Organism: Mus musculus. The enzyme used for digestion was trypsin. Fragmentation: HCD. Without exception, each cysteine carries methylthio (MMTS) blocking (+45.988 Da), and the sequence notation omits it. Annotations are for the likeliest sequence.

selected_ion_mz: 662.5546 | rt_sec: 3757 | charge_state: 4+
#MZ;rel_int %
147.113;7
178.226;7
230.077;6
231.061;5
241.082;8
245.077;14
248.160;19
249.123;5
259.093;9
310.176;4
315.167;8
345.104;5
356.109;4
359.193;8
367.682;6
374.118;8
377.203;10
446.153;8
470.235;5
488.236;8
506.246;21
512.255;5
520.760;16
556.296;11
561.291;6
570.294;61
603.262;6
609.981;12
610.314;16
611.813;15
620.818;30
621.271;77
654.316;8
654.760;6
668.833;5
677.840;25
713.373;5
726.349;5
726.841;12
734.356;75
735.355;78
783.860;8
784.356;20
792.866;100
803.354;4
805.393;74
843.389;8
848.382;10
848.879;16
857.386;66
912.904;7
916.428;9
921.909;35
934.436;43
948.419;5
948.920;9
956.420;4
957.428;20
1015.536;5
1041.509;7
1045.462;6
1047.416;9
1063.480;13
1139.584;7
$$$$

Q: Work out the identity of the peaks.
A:
147.113,y1 +K
248.160,y2 +T
377.203,y3 +E
506.246,y4 +E
621.271,y5 +D
734.356,y6 +L
367.682,y6^2+
805.393,y7 +A
934.436,y8 +E
1063.480,y9 +E
315.167,b3 +KAN(deam)
713.373,b7
470.235,b9^2+ +PE
520.760,b10^2+ +T
1139.584,b11 +V
570.294,b11^2+
620.818,b12^2+ +T
677.840,b13^2+ +N
735.355,b14^2+ +D
792.866,b15^2+ +D
857.386,b16^2+ +E
921.909,b17^2+ +E
957.428,b18^2+ +A
359.193,y3-H2O
488.236,y4-H2O
603.262,y5-H2O
916.428,y8-H2O
1045.462,y9-H2O
561.291,b11-H2O^2+
611.813,b12-H2O^2+
668.833,b13-H2O^2+
726.349,b14-H2O^2+
726.841,b14-NH3^2+
783.860,b15-H2O^2+
784.356,b15-NH3^2+
848.382,b16-H2O^2+
848.879,b16-NH3^2+
912.904,b17-H2O^2+
948.419,b18-H2O^2+
948.920,b18-NH3^2+
230.077,internal ND
231.061,internal DD
241.082,internal EE-H2O
245.077,internal DE
259.093,internal EE
345.104,internal NDD
356.109,internal DEE-H2O
374.118,internal DEE
446.153,internal TNDD

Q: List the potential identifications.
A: KAN(deam)GNARPETVTNDDEEALDEETK (0.95)

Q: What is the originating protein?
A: RNA-binding protein 25 (Rbm25, B2RY56), residues 177 to 200.